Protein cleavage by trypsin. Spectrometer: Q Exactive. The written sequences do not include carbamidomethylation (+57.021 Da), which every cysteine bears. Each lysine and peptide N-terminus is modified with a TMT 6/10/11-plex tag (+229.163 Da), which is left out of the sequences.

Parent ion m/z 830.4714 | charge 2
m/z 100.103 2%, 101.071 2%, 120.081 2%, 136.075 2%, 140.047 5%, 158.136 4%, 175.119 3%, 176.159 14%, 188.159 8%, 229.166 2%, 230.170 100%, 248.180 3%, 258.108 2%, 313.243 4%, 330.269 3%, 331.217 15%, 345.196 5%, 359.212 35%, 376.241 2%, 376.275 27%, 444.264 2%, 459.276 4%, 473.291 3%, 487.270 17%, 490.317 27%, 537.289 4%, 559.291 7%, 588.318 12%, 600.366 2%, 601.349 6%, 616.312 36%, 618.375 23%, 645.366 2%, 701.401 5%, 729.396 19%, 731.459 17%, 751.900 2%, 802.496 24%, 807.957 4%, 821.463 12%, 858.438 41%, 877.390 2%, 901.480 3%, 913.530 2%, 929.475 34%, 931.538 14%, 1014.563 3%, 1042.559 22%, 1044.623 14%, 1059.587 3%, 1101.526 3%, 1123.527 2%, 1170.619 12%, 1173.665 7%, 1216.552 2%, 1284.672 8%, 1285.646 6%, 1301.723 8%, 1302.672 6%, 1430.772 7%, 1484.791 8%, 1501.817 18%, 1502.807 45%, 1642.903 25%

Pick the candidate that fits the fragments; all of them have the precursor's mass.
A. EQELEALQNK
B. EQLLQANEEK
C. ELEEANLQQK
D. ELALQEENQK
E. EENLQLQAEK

Answer: A
Matched b and y ions: 18 for A, 7 for B, 6 for C, 7 for D and 5 for E.

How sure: 0.99
What each peak is: 101.071 [Q immonium] | 230.170 [tag ion] | 258.108 [int QE] | 331.217 [a1] | 359.212 [b1] | 376.275 [y1] | 459.276 [a2] | 473.291 [y2-NH3] | 487.270 [b2] | 490.317 [y2] | 588.318 [a3] | 600.366 [y3-H2O] | 601.349 [y3-NH3] | 616.312 [b3] | 618.375 [y3] | 701.401 [a4] | 729.396 [b4] | 731.459 [y4] | 802.496 [y5] | 821.463 [precursor-H2O++] | 858.438 [b5] | 901.480 [a6] | 913.530 [y6-H2O] | 929.475 [b6] | 931.538 [y6] | 1014.563 [a7] | 1042.559 [b7] | 1044.623 [y7] | 1170.619 [b8] | 1173.665 [y8] | 1284.672 [b9] | 1301.723 [y9]